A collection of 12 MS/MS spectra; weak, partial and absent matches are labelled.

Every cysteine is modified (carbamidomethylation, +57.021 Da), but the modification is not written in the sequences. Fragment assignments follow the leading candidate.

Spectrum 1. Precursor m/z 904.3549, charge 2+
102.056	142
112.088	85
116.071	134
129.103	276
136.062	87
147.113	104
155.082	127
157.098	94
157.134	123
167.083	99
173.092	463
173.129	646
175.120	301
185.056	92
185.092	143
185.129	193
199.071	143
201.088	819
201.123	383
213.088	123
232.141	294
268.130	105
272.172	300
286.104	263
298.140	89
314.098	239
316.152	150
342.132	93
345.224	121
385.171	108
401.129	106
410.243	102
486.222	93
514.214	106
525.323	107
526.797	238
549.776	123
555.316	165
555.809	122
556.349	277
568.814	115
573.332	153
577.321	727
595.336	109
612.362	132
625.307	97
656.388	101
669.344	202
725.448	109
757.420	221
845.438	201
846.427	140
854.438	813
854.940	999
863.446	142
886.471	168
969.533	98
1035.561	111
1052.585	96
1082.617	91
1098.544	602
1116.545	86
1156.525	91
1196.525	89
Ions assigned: {"175.120": "y1", "232.141": "y2", "345.224": "y3", "625.307": "y5", "1196.525": "y10", "201.123": "b2", "316.152": "b3", "757.420": "y7-H3PO4", "886.471": "y8-H3PO4", "1098.544": "y10-H3PO4", "549.776": "y10-H3PO4^2", "298.140": "b3-H2O", "385.171": "b4-H3PO4", "514.214": "b5-H3PO4", "173.129": "a2", "342.132": "EPD internal", "102.056": "Imm-E", "112.088": "Imm-R-NH3"}
Proposed peptides:
#1 SLDS[+79.9663]EPDETES[+79.9663]LLGR | 0.90
#2 SLDS[+79.9663]EPDET[+79.9663]ESLLGR | 0.05
The fragments leave the site open.
Mods: phosphorylation on S4 and phosphorylation on S11; Formula: C67H112N18O36P2; Matched intensity: 28%; Protein: Calcium permease (NCU05360, Q1K8L3); Protein's organism: Neurospora crassa; Neutral mass: 1806.695 Da; Order taken from the database: S1-L2, S4-E5, P6-E10, S11-L12

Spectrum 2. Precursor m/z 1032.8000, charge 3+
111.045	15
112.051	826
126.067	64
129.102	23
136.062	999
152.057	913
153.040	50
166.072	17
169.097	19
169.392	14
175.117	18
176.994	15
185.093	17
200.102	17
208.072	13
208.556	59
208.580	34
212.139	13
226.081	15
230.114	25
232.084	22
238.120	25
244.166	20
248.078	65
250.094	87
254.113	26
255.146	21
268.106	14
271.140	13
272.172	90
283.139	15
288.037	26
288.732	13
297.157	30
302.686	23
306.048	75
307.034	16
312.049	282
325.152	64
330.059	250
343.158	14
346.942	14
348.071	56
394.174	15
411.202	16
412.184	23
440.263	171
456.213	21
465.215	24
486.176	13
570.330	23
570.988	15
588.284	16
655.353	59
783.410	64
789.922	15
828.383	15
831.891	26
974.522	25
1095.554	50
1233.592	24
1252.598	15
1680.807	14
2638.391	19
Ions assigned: {"175.117": "y1", "272.172": "y2", "440.263": "y4", "655.353": "y6", "783.410": "y8", "1095.554": "y11", "200.102": "b2", "271.140": "b3", "255.146": "y2-NH3", "1680.807": "y18-H3PO4", "254.113": "b3-NH3", "325.152": "b4-NH3", "411.202": "b5-H2O", "412.184": "b5-NH3", "828.383": "b10-H2O"}
Proposed peptides:
#1 QAAASASSATTQAATPSASSSS[+79.9663]PTNGASQPAPR | 0.30
#2 QAAASASSATTQAAT[+79.9663]PSASSSSPTNGASQPAPR | 0.15
#3 QAAASASSATTQAATPSASS[+79.9663]SSPTNGASQPAPR | 0.10
#4 QAAASASSATTQAATPSASSS[+79.9663]SPTNGASQPAPR | 0.10
The fragments leave the site open.
Neutral mass: 3095.378 Da

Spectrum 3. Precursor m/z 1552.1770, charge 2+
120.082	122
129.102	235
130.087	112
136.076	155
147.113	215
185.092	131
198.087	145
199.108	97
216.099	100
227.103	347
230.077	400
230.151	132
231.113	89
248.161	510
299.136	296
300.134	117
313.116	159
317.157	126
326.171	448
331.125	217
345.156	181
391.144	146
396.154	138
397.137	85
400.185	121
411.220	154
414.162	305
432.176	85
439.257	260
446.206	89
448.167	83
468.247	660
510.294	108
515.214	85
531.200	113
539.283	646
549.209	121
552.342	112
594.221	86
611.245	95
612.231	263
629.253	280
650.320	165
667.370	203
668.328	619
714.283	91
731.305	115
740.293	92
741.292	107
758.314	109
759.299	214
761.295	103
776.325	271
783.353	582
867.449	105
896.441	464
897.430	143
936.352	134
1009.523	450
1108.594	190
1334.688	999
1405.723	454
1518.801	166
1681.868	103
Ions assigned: {"147.113": "y1", "248.161": "y2", "411.220": "y3", "468.247": "y4", "539.283": "y5", "668.328": "y6", "783.353": "y7", "896.441": "y8", "1009.523": "y9", "1108.594": "y10", "1334.688": "y12", "1405.723": "y13", "1518.801": "y14", "1681.868": "y15", "230.077": "b2", "331.125": "b3", "432.176": "b4", "129.102": "y1-H2O", "130.087": "y1-NH3", "230.151": "y2-H2O", "650.320": "y6-H2O", "313.116": "b3-H2O", "414.162": "b4-H2O", "629.253": "b6-H3PO4", "776.325": "b7-H3PO4", "936.352": "b8-H3PO4", "198.087": "TN-H2O internal", "199.108": "PE-CO internal", "216.099": "TN internal", "227.103": "PE internal", "326.171": "PEV internal", "439.257": "PEVL internal", "552.342": "PEVLL internal", "667.370": "PEVLLD internal", "120.082": "Imm-F", "136.076": "Imm-Y"}
Proposed peptides:
#1 NDTTNT[+79.9663]FCGTTEYLAPEVLLDEAGYTK | 0.60
#2 NDTTNTFCGTT[+79.9663]EYLAPEVLLDEAGYTK | 0.25
#3 NDTTNTFCGT[+79.9663]TEYLAPEVLLDEAGYTK | 0.15
The fragments leave the site open.
Protein: non-specific serine/threonine protein kinase (stk-10, V5IQP2); Protein's organism: Neurospora crassa; Neutral mass: 3102.339 Da

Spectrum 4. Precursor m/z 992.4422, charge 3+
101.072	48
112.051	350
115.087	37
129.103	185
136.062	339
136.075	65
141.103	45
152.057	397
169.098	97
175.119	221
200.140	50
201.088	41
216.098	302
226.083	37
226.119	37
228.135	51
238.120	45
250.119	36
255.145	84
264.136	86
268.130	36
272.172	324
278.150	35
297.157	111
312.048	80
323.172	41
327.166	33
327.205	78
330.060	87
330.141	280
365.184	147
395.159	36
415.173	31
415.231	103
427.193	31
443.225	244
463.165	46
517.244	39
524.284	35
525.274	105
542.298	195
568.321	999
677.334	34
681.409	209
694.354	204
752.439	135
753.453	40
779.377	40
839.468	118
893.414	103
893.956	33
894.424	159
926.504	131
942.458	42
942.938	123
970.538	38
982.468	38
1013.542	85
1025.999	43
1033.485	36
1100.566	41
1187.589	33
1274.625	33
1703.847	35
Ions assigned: {"175.119": "y1", "272.172": "y2", "568.321": "y5", "681.409": "y6", "752.439": "y7", "839.468": "y8", "926.504": "y9", "1013.542": "y10", "1100.566": "y11", "1187.589": "y12", "1274.625": "y13", "1703.847": "y18", "942.938": "y19^2", "216.098": "b2", "330.141": "b3", "443.225": "b4", "542.298": "b5", "255.145": "y2-NH3", "524.284": "b5-H2O", "525.274": "b5-NH3", "415.231": "a4", "141.103": "PA-CO internal", "169.098": "PA internal", "200.140": "NL-CO internal", "226.119": "QP internal", "228.135": "NL internal", "297.157": "PAQ internal", "327.205": "NLV internal", "101.072": "Imm-Q"}
Proposed peptides:
#1 SQNLVST[+79.9663]PPST[+79.9663]PSGTSSSSSSSALPAQPR | 0.25
#2 SQNLVST[+79.9663]PPSTPSGTS[+79.9663]SSSSSSALPAQPR | 0.10
#3 SQNLVST[+79.9663]PPS[+79.9663]TPSGTSSSSSSSALPAQPR | 0.10
#4 SQNLVS[+79.9663]TPPST[+79.9663]PSGTSSSSSSSALPAQPR | 0.05
The fragments leave the site open.
Neutral mass: 2974.305 Da

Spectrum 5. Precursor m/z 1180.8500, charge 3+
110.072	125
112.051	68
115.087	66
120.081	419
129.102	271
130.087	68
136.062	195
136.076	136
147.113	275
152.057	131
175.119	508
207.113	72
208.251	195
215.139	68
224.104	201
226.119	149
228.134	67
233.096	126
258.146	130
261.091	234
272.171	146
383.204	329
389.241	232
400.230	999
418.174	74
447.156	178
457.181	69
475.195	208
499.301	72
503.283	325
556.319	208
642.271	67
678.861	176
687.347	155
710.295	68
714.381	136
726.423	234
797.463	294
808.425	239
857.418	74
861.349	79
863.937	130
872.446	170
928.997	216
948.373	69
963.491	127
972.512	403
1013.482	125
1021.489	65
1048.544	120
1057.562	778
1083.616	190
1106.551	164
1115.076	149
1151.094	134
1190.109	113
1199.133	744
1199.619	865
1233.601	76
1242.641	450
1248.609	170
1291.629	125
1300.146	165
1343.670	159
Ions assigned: {"175.119": "y1", "400.230": "y3", "499.301": "y4", "556.319": "y5", "726.423": "y7", "797.463": "y8", "857.418": "y16^2", "1021.489": "y19^2", "1106.551": "y21^2", "1291.629": "y25^2", "383.204": "y3-NH3", "678.861": "y13-H3PO4^2", "714.381": "y14-H3PO4^2", "808.425": "y16-H3PO4^2", "872.446": "y17-H3PO4^2", "928.997": "y18-H3PO4^2", "972.512": "y19-H3PO4^2", "1057.562": "y21-H3PO4^2", "1115.076": "y22-H3PO4^2", "1199.133": "y24-H3PO4^2", "1242.641": "y25-H3PO4^2", "1300.146": "y26-H3PO4^2", "1343.670": "y27-H3PO4^2", "418.174": "b5-H3PO4", "475.195": "b6-H3PO4", "861.349": "b10-H3PO4", "948.373": "b11-H3PO4", "207.113": "a2", "226.119": "PQ internal", "228.134": "GLG internal", "258.146": "GLS internal", "120.081": "Imm-F", "136.076": "Imm-Y"}
Proposed peptides:
#1 FSGGS[+79.9663]GPSSDSPADGLSLQSTAGNRYS[+79.9663]AGLGVPQR | 0.40
#2 FS[+79.9663]GGSGPSSDSPADGLSLQSTAGNRYS[+79.9663]AGLGVPQR | 0.40
#3 FSGGSGPS[+79.9663]SDSPADGLSLQSTAGNRYS[+79.9663]AGLGVPQR | 0.15
The fragments leave the site open.
Protein: MAP kinase activator (NCU06593, Q7S9S2); Protein's organism: Neurospora crassa; Neutral mass: 3539.528 Da

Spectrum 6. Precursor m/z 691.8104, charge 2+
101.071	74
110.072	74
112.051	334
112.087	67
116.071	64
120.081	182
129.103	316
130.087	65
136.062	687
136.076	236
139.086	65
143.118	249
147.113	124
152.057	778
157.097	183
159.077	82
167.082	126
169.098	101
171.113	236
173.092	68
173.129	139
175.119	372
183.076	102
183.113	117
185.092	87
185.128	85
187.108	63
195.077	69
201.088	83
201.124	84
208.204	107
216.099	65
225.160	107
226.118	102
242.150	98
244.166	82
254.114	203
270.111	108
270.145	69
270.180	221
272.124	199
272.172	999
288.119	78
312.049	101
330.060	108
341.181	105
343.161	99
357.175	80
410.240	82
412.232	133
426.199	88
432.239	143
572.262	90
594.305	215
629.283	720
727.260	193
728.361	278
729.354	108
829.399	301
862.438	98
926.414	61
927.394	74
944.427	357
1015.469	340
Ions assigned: {"175.119": "y1", "272.172": "y2", "727.260": "y6", "157.097": "b2", "270.180": "b3", "412.232": "y4-H3PO4", "572.262": "y5-H3PO4", "629.283": "y6-H3PO4", "829.399": "y8-H3PO4", "944.427": "y9-H3PO4", "1015.469": "y10-H3PO4", "139.086": "b2-H2O", "129.103": "a2", "242.150": "GIA internal", "270.111": "ADT-H2O internal", "288.119": "ADT internal", "357.175": "GIAD internal", "112.087": "Imm-R-NH3"}
Proposed peptides:
#1 VGIADTVGCAS[+79.9663]PR | 0.99
Mods: phosphorylation on S11; Formula: C53H92N17O22PS; Matched intensity: 41%; Protein: homocitrate synthase (lys-5, V5IKX8); Protein's organism: Neurospora crassa; Neutral mass: 1381.606 Da; Order taken from the database: V1-G2, A4-V7, G8-S11

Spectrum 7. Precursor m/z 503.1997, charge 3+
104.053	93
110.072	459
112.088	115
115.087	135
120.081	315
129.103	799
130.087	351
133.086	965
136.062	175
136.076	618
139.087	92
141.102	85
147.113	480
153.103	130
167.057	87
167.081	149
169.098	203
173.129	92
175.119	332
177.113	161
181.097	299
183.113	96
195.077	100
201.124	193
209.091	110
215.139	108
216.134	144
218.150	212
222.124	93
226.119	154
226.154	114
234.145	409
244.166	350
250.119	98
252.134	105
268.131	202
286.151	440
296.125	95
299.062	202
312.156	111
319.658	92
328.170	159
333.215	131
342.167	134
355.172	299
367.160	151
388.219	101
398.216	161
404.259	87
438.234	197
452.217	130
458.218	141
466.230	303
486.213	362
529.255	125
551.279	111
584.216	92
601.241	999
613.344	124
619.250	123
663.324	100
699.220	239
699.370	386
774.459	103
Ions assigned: {"147.113": "y1", "234.145": "y2", "452.217": "y4", "129.103": "y1-H2O", "130.087": "y1-NH3", "216.134": "y2-H2O", "388.219": "y4-CH4SO", "104.053": "Imm-M", "120.081": "Imm-F", "136.076": "Imm-Y"}
Proposed peptides:
#1 KYFDSGDY[+79.9663]AM[+15.9949]SK | 0.45
#2 KYFDS[+79.9663]GDYAM[+15.9949]SK | 0.30
#3 KY[+79.9663]FDSGDYAM[+15.9949]SK | 0.15
The fragments leave the site open.
Protein: mRNA stability protein (NCU03860, Q7RW74); Protein's organism: Neurospora crassa; Neutral mass: 1506.577 Da

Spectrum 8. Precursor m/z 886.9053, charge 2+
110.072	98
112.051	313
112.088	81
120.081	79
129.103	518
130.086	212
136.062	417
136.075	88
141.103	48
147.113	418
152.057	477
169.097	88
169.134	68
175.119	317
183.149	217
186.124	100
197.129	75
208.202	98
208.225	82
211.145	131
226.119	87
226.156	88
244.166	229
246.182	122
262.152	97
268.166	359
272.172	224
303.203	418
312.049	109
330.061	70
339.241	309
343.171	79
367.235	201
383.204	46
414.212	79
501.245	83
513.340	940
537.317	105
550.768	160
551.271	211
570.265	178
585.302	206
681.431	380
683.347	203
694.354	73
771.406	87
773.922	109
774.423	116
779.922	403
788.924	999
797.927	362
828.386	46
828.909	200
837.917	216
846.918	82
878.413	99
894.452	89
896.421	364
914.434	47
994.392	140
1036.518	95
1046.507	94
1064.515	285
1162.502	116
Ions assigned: {"147.113": "y1", "246.182": "y2", "303.203": "y3", "513.340": "y5", "681.431": "y7", "343.171": "b3", "414.212": "b4", "501.245": "b5", "129.103": "y1-H2O", "130.086": "y1-NH3", "570.265": "b6-H3PO4", "683.347": "b7-H3PO4", "994.392": "b10-H3PO4", "837.917": "prec-H3PO4^2", "268.166": "PLG internal", "367.235": "PLGV internal", "112.088": "Imm-R-NH3"}
Proposed peptides:
#1 RGEASS[+79.9663]ISGS[+79.9663]PAPLGVK | 0.60
#2 RGEASS[+79.9663]IS[+79.9663]GSPAPLGVK | 0.20
#3 RGEASSIS[+79.9663]GS[+79.9663]PAPLGVK | 0.10
The fragments leave the site open.
Protein: Chromodomain helicase (crf6-1, V5IRK0); Protein's organism: Neurospora crassa; Neutral mass: 1771.796 Da

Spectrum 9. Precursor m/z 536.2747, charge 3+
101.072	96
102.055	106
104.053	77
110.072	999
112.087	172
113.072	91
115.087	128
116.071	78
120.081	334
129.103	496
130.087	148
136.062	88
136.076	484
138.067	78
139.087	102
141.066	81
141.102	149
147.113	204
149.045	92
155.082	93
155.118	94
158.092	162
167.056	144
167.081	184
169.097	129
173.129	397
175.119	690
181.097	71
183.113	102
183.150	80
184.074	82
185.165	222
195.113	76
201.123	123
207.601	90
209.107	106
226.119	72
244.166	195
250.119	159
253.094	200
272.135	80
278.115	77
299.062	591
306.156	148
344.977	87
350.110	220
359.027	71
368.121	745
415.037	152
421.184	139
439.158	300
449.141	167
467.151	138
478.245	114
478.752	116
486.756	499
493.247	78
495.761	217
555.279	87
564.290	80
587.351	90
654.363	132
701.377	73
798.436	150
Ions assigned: {"147.113": "y1", "244.166": "y2", "701.377": "y6", "798.436": "y7", "493.247": "b4", "129.103": "y1-H2O", "130.087": "y1-NH3", "185.165": "a2", "102.055": "Imm-E"}
Proposed peptides:
#1 VLS[+79.9663]ISGTAPAKEEPK | 0.60
#2 VLSIS[+79.9663]GTAPAKEEPK | 0.25
#3 VLSISGT[+79.9663]APAKEEPK | 0.05
The fragments leave the site open.
Protein: Elongation factor 1-alpha (NCU04790, V5IKU8); Protein's organism: Neurospora crassa; Neutral mass: 1605.802 Da

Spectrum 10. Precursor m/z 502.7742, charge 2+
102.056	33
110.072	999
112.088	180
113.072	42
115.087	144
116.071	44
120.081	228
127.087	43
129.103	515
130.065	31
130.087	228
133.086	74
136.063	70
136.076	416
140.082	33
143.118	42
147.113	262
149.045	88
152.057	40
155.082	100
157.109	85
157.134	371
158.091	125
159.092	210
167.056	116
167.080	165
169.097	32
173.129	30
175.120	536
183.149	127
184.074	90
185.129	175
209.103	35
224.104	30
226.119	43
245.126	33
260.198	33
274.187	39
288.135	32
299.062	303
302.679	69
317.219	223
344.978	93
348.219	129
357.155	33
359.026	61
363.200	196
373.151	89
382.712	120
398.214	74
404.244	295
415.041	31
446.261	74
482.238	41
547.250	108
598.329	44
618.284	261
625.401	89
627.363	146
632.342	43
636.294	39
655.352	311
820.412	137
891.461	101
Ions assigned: {"147.113": "y1", "260.198": "y2", "317.219": "y3", "446.261": "y4", "632.342": "y5", "891.461": "y8", "185.129": "b2", "129.103": "y1-H2O", "130.087": "y1-NH3", "157.134": "a2", "373.151": "WEG internal", "102.056": "Imm-E", "159.092": "Imm-W"}
Proposed peptides:
#1 IASTWEGIK | 0.99
Mods: none; Formula: C46H73N11O14; Matched intensity: 26%; Protein: Transaldolase (NCU02136, Q7SE40); Protein's organism: Neurospora crassa; Neutral mass: 1003.534 Da; Order taken from the database: S3-T4

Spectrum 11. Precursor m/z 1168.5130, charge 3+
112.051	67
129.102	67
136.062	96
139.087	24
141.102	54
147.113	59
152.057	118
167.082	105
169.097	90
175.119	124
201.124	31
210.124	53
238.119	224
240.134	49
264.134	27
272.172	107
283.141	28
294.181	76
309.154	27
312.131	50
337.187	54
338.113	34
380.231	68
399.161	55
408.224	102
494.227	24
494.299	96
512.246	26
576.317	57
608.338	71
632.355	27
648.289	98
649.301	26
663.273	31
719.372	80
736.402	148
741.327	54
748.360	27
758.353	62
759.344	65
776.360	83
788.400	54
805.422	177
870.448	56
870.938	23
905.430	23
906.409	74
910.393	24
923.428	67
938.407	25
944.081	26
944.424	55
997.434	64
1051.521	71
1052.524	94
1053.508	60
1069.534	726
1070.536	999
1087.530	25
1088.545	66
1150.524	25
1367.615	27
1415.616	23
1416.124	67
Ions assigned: {"175.119": "y1", "648.289": "y5", "910.393": "y7", "997.434": "y8", "1415.616": "y23^2", "338.113": "b3", "240.134": "b3-H3PO4", "337.187": "b4-H3PO4", "408.224": "b5-H3PO4", "576.317": "b7-H3PO4", "938.407": "b10-H2O", "1416.124": "y23^2+i"}
Proposed peptides:
#1 VAS[+79.9663]PAPAPGQQQQQQQHQQQFNSFDNNMNR | 0.90
Mods: phosphorylation on S3; Formula: C142H216N49O52PS; Matched intensity: 13%; Protein: chitinase (NCU08072, Q7SGL2); Protein's organism: Neurospora crassa; Neutral mass: 3502.517 Da; Order taken from the database: V1-S3, P4-A7, P8-N22, F24-D25, N26-N29

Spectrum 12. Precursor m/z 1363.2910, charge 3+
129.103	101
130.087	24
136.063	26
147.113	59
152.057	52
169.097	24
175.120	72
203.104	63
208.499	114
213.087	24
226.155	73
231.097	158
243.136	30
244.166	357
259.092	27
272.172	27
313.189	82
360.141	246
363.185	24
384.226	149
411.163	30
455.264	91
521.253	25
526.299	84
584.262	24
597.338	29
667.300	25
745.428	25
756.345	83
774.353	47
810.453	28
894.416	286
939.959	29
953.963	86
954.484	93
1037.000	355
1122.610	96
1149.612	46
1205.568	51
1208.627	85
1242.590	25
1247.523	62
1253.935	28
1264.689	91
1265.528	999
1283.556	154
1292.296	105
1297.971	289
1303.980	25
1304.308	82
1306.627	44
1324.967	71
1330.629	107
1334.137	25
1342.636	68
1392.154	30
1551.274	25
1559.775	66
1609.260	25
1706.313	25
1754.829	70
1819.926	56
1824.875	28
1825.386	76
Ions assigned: {"147.113": "y1", "244.166": "y2", "411.163": "y3", "1306.627": "y14", "1609.260": "y32^2", "231.097": "b2", "360.141": "b3", "774.353": "b7", "953.963": "b17^2", "1205.568": "b22^2", "129.103": "y1-H2O", "130.087": "y1-NH3", "226.155": "y2-H2O", "313.189": "y3-H3PO4", "384.226": "y4-H3PO4", "455.264": "y5-H3PO4", "526.299": "y6-H3PO4", "597.338": "y7-H3PO4", "810.453": "y10-H3PO4", "1208.627": "y14-H3PO4", "1819.926": "y21-H3PO4", "213.087": "b2-H2O", "584.262": "b5-H2O", "756.345": "b7-H2O", "1037.000": "b19-H3PO4^2", "1242.590": "b24-H3PO4^2", "1342.636": "b26-H3PO4^2", "1754.829": "b36-H3PO4^2", "203.104": "a2", "1330.629": "prec-H3PO4^3", "169.097": "AP internal", "243.136": "EI internal", "259.092": "EE internal"}
Proposed peptides:
#1 TEEIETAPAPEPEAERRPS[+79.9663]PAAATAEPATEAAAAAAAS[+79.9663]PK | 0.90
Mods: phosphorylation on S19 and phosphorylation on S38; Formula: C166H269N47O69P2; Matched intensity: 47%; Protein: histone deacetylase (hda-3, Q7SEB0); Protein's organism: Neurospora crassa; Neutral mass: 4086.851 Da; Order taken from the database: T1-E2, I4-A7, A9-R17, P18-A22, A23-E26, P27-A37

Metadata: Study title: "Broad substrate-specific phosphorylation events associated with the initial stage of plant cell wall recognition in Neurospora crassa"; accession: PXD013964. Organism of origin: Neurospora crassa. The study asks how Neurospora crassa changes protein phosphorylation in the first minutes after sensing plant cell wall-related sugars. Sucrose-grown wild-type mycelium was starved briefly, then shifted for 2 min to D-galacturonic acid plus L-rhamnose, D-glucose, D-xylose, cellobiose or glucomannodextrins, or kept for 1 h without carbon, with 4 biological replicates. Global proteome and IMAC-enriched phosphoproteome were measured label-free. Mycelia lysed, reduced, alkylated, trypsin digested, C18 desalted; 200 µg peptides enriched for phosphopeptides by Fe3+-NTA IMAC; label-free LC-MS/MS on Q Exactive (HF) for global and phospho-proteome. The protease used was trypsin.